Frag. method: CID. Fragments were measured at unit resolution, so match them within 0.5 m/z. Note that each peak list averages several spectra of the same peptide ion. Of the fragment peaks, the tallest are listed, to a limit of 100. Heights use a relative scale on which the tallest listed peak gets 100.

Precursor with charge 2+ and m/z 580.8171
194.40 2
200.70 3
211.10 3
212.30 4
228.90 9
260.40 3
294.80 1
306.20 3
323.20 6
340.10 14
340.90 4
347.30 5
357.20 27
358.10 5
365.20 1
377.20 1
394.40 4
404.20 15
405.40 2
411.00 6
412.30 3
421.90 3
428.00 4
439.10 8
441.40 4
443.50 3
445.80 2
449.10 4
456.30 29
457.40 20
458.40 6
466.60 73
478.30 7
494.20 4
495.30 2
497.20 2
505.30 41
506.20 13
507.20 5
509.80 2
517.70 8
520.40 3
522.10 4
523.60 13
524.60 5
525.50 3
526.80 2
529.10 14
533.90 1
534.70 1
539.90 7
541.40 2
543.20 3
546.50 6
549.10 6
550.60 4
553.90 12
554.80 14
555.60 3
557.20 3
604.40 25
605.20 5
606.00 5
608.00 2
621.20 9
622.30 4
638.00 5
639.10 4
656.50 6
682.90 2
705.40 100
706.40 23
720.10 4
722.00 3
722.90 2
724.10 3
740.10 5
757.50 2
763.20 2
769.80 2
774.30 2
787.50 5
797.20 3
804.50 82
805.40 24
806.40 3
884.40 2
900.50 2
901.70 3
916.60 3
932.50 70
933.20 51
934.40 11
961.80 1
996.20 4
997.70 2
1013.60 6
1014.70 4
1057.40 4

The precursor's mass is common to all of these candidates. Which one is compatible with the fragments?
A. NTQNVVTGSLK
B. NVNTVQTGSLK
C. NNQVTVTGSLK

Choice C, NNQVTVTGSLK. b and y ions matched to peaks: 12 for A, 9 for B and 18 for C.

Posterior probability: 99%
Fragment assignments:
211.10	b2-H2O
340.10	b3-NH3
347.30	y3
357.20	b3
358.10	b3 isotope
404.20	y4
405.40	y4 isotope
439.10	b4-NH3
456.30	b4
466.60	y9++
505.30	y5
506.20	y5 isotope
557.20	b5
604.40	y6
705.40	y7
706.40	y7 isotope
757.50	b7
787.50	y8-NH3
804.50	y8
805.40	y8 isotope
884.40	b9-NH3
932.50	y9